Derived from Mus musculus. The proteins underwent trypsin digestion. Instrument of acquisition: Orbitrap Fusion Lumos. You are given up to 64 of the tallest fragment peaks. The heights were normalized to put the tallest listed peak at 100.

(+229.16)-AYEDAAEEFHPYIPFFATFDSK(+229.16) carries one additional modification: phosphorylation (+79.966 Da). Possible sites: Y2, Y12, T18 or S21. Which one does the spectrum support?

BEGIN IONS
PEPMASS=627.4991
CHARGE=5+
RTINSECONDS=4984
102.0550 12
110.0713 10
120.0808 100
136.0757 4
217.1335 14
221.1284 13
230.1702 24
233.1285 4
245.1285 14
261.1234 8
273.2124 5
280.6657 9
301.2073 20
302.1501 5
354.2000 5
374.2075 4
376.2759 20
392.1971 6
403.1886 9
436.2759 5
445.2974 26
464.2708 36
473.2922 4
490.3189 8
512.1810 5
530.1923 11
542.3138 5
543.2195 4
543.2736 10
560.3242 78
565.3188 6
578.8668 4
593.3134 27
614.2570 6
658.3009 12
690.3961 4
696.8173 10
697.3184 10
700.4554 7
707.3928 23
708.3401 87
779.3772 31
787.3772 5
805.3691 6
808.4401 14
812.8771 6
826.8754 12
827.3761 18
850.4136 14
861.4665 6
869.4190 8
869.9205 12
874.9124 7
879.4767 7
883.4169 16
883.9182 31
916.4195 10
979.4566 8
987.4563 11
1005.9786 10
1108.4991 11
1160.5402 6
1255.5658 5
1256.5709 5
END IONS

The residue carrying it is S21: (+229.16)-AYEDAAEEFHPYIPFFATFDS(+79.97)K(+229.16). With the modification on S21 there is a fit to y4++ at 403.1886, y2 at 543.2736 and y3 at 658.3009; with it on T18 there is not. Looking at y3 at 658.3009, b12++ at 826.8754 and b13++ at 883.4169, the match is with S21, not with Y12. Evidence: b2 at 464.2708, b4 at 708.3401 and b5 at 779.3772. Fits S21. Does not fit Y2.

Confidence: near certain, 99%
Assigned peaks:
102.0550,imm. E
110.0713,imm. H
120.0808,imm. F
136.0757,imm. Y
217.1335,int. PF-CO
230.1702,tag ion
233.1285,int. PY-CO
245.1285,int. PF
261.1234,int. PY
273.2124,a1
280.6657,y3-H3PO4++
301.2073,b1
354.2000,y4-H3PO4++
374.2075,int. PYI
376.2759,y1
392.1971,int. PFF
403.1886,y4++
436.2759,a2
445.2974,y2-H3PO4
464.2708,b2
543.2195,int. EEFH
543.2736,y2
560.3242,y3-H3PO4
565.3188,a3
593.3134,b3
658.3009,y3
696.8173,b10++
697.3184,b10++ M+1
707.3928,y4-H3PO4
708.3401,b4
779.3772,b5
805.3691,y4
808.4401,y5-H3PO4
826.8754,b12++
827.3761,b12++ M+1
850.4136,b6
879.4767,y6-H3PO4
883.4169,b13++
883.9182,b13++ M+1
979.4566,b7
1108.4991,b8
1255.5658,b9
1256.5709,b9 M+1